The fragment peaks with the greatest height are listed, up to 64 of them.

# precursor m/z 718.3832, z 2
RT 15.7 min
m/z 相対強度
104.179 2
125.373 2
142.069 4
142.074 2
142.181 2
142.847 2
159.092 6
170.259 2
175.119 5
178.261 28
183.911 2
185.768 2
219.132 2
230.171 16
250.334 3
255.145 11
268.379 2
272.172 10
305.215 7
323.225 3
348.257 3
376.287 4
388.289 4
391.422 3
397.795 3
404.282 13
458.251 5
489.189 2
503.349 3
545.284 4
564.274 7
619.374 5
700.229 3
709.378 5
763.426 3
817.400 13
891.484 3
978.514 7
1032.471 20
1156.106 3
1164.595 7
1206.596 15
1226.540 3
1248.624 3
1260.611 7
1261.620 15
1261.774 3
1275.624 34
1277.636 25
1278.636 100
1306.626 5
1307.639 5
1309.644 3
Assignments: y1 = 175.119, y2 = 272.172, y3 = 458.251, y4 = 545.284, y7 = 817.400, b3 = 619.374, b5 = 763.426, b6 = 891.484, b7 = 978.514, b8 = 1164.595, y2-NH3 = 255.145, precursor-H2O++ = 709.378, imm(W) = 159.092, intact tag = 305.215
Best candidate: K[TMTpro]GESGQSWPR
Estimated confidence: 65%
Alternatives: [TMTpro]-KGESGQSWPR - 20%
Protein: Prostaglandin E synthase 3 (Ptges3, Q9R0Q7) | Location: 79-88 | Species: Mus musculus | Observed mass: 1434.752 Da

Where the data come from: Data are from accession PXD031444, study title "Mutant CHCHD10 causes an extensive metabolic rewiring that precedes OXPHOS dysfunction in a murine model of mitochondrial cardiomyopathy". The sample was taken from Mus musculus. Sample details: material: heart. The protease here was trypsin. Fragmentation was carried out by HCD, with Orbitrap Fusion Lumos as the instrument.